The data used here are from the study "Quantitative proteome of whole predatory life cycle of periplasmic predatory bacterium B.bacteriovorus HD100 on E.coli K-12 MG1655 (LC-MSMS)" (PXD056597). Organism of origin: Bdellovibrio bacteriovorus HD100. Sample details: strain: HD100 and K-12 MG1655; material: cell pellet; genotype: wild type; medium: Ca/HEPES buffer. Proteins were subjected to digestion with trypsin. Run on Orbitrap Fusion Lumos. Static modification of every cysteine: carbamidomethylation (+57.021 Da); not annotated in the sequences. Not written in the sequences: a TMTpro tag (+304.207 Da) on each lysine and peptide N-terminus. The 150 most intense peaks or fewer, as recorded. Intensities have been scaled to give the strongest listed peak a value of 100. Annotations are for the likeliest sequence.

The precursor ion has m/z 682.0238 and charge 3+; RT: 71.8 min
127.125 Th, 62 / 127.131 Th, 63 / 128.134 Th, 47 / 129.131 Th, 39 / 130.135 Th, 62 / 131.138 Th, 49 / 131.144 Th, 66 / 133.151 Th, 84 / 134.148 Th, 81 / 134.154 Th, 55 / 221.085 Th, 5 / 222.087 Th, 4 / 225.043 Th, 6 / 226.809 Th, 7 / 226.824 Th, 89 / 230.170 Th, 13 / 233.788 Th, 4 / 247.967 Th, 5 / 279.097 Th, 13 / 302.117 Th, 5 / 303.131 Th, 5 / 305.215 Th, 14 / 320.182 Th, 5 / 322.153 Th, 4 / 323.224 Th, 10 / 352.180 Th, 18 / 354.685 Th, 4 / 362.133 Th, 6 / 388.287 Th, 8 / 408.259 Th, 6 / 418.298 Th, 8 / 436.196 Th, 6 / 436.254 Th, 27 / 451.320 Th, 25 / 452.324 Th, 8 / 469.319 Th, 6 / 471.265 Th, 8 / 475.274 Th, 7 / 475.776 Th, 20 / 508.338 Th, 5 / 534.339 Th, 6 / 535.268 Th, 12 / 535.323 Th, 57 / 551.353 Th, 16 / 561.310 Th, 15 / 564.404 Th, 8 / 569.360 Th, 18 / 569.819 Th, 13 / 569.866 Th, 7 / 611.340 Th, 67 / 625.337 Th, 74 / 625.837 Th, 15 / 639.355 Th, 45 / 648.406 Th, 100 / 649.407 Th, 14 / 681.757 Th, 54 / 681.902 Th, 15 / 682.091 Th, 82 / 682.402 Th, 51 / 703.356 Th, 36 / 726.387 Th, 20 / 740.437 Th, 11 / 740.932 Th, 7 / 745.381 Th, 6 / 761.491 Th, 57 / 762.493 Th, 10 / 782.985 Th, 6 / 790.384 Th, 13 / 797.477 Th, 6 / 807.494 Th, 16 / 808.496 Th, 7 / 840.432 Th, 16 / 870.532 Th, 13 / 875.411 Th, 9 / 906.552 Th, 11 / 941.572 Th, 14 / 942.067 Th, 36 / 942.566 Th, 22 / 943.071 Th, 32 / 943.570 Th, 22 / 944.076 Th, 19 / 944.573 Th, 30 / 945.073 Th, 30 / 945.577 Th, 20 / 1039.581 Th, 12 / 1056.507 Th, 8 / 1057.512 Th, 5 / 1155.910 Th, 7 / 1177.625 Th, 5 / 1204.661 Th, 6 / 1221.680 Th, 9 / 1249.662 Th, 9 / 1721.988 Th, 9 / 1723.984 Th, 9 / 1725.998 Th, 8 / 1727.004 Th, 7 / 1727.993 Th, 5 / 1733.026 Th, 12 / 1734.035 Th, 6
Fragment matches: 322.153 = y(2), 436.196 = y(3), 535.268 = y(4), 703.356 = y(6), 352.180 = y(6)²⁺, 790.384 = y(7), 436.254 = b(1), 535.323 = b(2), 648.406 = b(3), 761.491 = b(4), 1039.581 = b(6), 471.265 = y(4)-CH4SO, 639.355 = y(6)-CH4SO, 320.182 = y(6)-CH4SO²⁺, 726.387 = y(7)-CH4SO, 840.432 = y(8)-CH4SO, 1056.507 = y(10)-CH4SO, 906.552 = b(5)-H2O, 408.259 = a(1), 303.131 = TNS internal, 305.215 = tag ion, 127.125 = tag reporter, 127.131 = tag reporter, 128.134 = tag reporter, 129.131 = tag reporter, 130.135 = tag reporter, 131.138 = tag reporter, 131.144 = tag reporter, 133.151 = tag reporter, 134.148 = tag reporter, 134.154 = tag reporter, 649.407 = b(3) isotope, 762.493 = b(4) isotope, 1057.512 = y(10)-CH4SO isotope
Potential peptides:
1. MVLIYDTNSPAVNM(+15.99)R, very high
Formula: C82[13C]7H147N21[15N]2O27S2; Share of listed intensity explained: 50%; Bonds covered: 10 of 14; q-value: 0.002; Observed mass: 2043.050 Da; Order not shown by the fragments: Y5-D6, T7-N8, P10-A11, M14-R15